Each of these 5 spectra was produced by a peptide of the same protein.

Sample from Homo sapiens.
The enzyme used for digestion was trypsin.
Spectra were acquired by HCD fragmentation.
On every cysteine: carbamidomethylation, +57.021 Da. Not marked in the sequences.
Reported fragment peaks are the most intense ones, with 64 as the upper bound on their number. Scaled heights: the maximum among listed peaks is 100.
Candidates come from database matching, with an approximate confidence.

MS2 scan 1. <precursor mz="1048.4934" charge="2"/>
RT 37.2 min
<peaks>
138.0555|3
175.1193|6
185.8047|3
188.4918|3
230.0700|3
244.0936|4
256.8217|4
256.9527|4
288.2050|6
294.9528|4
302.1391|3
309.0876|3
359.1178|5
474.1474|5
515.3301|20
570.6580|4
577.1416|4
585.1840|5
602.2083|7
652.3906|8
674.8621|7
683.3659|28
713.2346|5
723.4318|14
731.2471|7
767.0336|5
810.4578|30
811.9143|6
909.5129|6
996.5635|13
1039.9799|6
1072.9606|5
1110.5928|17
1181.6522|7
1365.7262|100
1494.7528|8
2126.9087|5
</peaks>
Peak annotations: 175.1193 [y(1)], 288.2050 [y(2)], 515.3301 [y(4)], 652.3906 [y(5)], 723.4318 [y(6)], 810.4578 [y(7)], 909.5129 [y(8)], 996.5635 [y(9)], 1110.5928 [y(10)], 1181.6522 [y(11)], 1365.7262 [y(13)], 683.3659 [y(13)++], 1494.7528 [y(14)], 811.9143 [y(16)++], 359.1178 [b(3)], 474.1474 [b(4)], 602.2083 [b(6)], 731.2471 [b(7)], 674.8621 [y(13)-NH3++], 585.1840 [b(6)-NH3], 713.2346 [b(7)-H2O], 1039.9799 [precursor-NH3++], 244.0936 [int(DQ)]
ID: DDQDGAEPSANSVSAHNLLR, probability 0.99

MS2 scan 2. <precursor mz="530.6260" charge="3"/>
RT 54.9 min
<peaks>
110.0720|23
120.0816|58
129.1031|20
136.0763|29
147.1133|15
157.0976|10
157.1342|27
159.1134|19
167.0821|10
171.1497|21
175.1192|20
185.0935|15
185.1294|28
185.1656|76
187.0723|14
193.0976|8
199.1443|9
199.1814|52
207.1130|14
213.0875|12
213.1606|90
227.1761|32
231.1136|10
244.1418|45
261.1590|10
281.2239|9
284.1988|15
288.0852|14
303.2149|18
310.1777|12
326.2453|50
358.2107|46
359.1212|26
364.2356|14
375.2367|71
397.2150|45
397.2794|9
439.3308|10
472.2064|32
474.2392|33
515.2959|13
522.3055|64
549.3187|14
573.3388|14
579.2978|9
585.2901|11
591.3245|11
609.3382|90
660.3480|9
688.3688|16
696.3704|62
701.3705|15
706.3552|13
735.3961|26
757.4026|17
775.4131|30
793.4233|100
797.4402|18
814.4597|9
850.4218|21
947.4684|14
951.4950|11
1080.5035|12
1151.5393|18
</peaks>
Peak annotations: 175.1192 [y(1)], 375.2367 [y(3)], 522.3055 [y(4)], 609.3382 [y(5)], 696.3704 [y(6)], 793.4233 [y(7)], 397.2150 [y(7)++], 1080.5035 [y(10)], 1151.5393 [y(11)], 213.1606 [b(2)], 326.2453 [b(3)], 439.3308 [b(4)], 797.4402 [b(8)], 244.1418 [y(2)-H2O], 358.2107 [y(3)-NH3], 591.3245 [y(5)-H2O], 775.4131 [y(7)-H2O], 947.4684 [y(9)-H2O], 474.2392 [y(9)-H2O++], 185.1656 [a(2)], 157.0976 [int(PS-CO)], 157.1342 [int(LA-CO)], 167.0821 [int(PS-H2O)], 185.0935 [int(PS)], 185.1294 [int(LA)], 187.0723 [int(AD)], 199.1814 [int(LI-CO)], 213.0875 [int(DP)], 227.1761 [int(LI)], 261.1590 [int(FL)], 288.0852 [int(DGD)], 359.1212 [int(ADGD)], 120.0816 [F immonium]
ID: VLILADGDPSSFLSR, probability 0.99

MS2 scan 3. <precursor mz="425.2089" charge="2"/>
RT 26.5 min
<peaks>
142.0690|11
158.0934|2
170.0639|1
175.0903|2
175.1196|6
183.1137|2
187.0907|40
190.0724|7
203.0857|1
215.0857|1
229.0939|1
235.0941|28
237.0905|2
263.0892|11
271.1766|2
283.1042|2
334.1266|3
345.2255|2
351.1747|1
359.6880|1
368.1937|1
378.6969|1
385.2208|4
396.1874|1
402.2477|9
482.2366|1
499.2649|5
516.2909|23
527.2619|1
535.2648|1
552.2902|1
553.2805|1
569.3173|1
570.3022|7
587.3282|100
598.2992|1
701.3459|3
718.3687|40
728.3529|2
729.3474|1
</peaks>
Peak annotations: 175.1196 [y(1)], 345.2255 [y(3)], 402.2477 [y(4)], 516.2909 [y(5)], 587.3282 [y(6)], 718.3687 [y(7)], 359.6880 [y(7)++], 263.0892 [b(2)], 334.1266 [b(3)], 158.0934 [y(1)-NH3], 271.1766 [y(2)-NH3], 385.2208 [y(4)-NH3], 499.2649 [y(5)-NH3], 570.3022 [y(6)-NH3], 701.3459 [y(7)-NH3], 351.1747 [y(7)-NH3++], 235.0941 [a(2)], 175.0903 [int(MA-CO)], 203.0857 [int(MA)], 229.0939 [int(NGG)]
ID: MMANGGIR, probability 0.99

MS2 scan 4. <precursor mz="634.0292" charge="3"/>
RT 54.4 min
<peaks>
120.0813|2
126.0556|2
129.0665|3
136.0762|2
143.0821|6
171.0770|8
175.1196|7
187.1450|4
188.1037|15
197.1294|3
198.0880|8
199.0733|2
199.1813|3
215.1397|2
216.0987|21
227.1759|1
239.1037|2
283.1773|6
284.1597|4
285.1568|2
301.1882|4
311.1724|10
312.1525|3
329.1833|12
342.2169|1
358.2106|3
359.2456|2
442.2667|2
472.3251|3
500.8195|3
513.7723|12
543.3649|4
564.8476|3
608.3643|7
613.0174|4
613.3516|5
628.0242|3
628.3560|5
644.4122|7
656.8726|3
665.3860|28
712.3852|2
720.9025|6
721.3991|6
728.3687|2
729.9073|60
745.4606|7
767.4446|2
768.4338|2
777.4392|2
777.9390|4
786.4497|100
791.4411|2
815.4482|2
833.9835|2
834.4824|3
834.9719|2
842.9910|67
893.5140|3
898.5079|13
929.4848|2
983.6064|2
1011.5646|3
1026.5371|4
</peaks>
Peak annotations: 175.1196 [y(1)], 359.2456 [y(3)], 472.3251 [y(4)], 543.3649 [y(5)], 644.4122 [y(6)], 745.4606 [y(7)], 500.8195 [y(9)++], 564.8476 [y(10)++], 608.3643 [y(11)++], 665.3860 [y(12)++], 729.9073 [y(13)++], 786.4497 [y(14)++], 842.9910 [y(15)++], 893.5140 [y(16)++], 216.0987 [b(2)], 329.1833 [b(3)], 442.2667 [b(4)], 342.2169 [y(3)-NH3], 983.6064 [y(9)-NH3], 656.8726 [y(12)-NH3++], 720.9025 [y(13)-H2O++], 721.3991 [y(13)-NH3++], 777.4392 [y(14)-H2O++], 777.9390 [y(14)-NH3++], 833.9835 [y(15)-H2O++], 834.4824 [y(15)-NH3++], 198.0880 [b(2)-H2O], 199.0733 [b(2)-NH3], 311.1724 [b(3)-H2O], 188.1037 [a(2)], 301.1882 [a(3)], 628.0242 [precursor-H2O+++], 628.3560 [precursor-NH3+++], 187.1450 [int(TL-CO)], 197.1294 [int(TL-H2O)], 199.1813 [int(LL-CO)], 215.1397 [int(TL)], 227.1759 [int(LL)]
ID: NTLLENSQRVTTALLAR, probability 0.99

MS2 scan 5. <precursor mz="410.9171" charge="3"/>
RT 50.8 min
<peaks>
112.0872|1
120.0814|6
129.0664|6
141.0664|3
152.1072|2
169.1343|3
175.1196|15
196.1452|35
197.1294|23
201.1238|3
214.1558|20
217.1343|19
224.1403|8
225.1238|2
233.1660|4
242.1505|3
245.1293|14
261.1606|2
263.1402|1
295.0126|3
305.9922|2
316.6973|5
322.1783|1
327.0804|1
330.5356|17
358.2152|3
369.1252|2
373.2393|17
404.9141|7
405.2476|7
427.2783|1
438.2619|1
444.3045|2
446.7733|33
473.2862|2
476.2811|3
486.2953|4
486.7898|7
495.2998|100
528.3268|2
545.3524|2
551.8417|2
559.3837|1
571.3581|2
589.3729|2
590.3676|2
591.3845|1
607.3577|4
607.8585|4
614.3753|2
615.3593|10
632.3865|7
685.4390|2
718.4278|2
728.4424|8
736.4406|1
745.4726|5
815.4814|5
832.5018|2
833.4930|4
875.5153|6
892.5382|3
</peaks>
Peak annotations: 175.1196 [y(1)], 444.3045 [y(3)], 545.3524 [y(4)], 632.3865 [y(5)], 316.6973 [y(5)++], 745.4726 [y(6)], 373.2393 [y(6)++], 892.5382 [y(7)], 446.7733 [y(7)++], 495.2998 [y(8)++], 330.5356 [y(8)+++], 551.8417 [y(9)++], 242.1505 [b(2)], 427.2783 [y(3)-NH3], 528.3268 [y(4)-NH3], 614.3753 [y(5)-H2O], 615.3593 [y(5)-NH3], 728.4424 [y(6)-NH3], 875.5153 [y(7)-NH3], 438.2619 [y(7)-NH3++], 486.2953 [y(8)-H2O++], 486.7898 [y(8)-NH3++], 224.1403 [b(2)-H2O], 225.1238 [b(2)-NH3], 322.1783 [b(3)-NH3], 214.1558 [a(2)], 404.9141 [precursor-H2O+++], 201.1238 [int(LS)], 217.1343 [int(PF-CO)], 233.1660 [int(FL-CO)], 245.1293 [int(PF)], 261.1606 [int(FL)], 358.2152 [int(LPF)], 112.0872 [R-NH3 immonium], 120.0814 [F immonium], 405.2476 [precursor-H2O+++ M+1]
ID: QLPFLSTLRR, probability 0.99

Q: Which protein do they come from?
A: Spermatogenesis-associated protein 20 (SPATA20, Q8TB22).

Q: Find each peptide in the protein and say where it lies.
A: NTLLENSQRVTTALLAR (210-226), MMANGGIR (303-310), DDQDGAEPSANSVSAHNLLR (636-655), VLILADGDPSSFLSR (731-745), QLPFLSTLRR (746-755).

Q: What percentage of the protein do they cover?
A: 70 of its 786 residues (9%).